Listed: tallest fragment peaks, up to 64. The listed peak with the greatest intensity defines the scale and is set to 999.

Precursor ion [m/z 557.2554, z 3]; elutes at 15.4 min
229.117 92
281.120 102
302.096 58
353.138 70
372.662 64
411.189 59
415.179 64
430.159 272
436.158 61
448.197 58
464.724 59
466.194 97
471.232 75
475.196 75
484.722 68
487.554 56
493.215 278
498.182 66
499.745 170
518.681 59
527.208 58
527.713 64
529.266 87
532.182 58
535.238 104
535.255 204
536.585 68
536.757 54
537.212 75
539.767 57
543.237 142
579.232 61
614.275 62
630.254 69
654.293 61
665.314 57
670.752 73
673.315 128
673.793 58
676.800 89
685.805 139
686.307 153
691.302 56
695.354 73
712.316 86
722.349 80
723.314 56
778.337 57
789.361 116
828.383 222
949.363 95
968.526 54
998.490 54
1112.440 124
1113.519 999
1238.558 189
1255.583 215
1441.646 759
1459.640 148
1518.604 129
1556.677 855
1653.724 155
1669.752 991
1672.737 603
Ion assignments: [(665.314, "y(5)"), (828.383, "y(6) +Y"), (998.490, "y(8) +AV"), (499.745, "y(8)^2+"), (1255.583, "y(10) +QE"), (685.805, "y(11)^2+ +D"), (1441.646, "y(12) +A"), (1556.677, "y(13) +D"), (229.117, "b(2) +LD"), (415.179, "b(4) +AD"), (543.237, "b(5) +Q"), (1238.558, "y(10)-17"), (676.800, "y(11)-18^2+"), (712.316, "y(12)-18^2+"), (1669.752, "prec"), (302.096, "int. DAD"), (471.232, "int. AVYH"), (686.307, "y(11)^2+ iso1")]
Interpretation: LDADQEAVYHC(cam)LVH (99%)
Mods: carbamidomethylation on C11; Monoisotopic mass: 1668.7566 Da; Precursor mass error: -7.3 ppm; Intensity explained: 44%; Backbone bonds with an ion: 8 of 13; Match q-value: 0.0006; Protein's organism: Akkermansia muciniphila; Observed mass: 1668.744 Da; Cleavage: one end was not made by the enzyme

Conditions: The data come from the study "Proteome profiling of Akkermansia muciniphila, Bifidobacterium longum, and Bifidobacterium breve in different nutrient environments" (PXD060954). Sampled organism(s): Akkermansia muciniphila ATCC BAA-835. Conditions of this sample: strain: ATCC BAA-835; treatment: monoculture; medium: BHI base medium; material: cell pellet; time: 24 h. The sample was digested using trypsin. The experiment used timsTOF Pro as its mass spectrometer.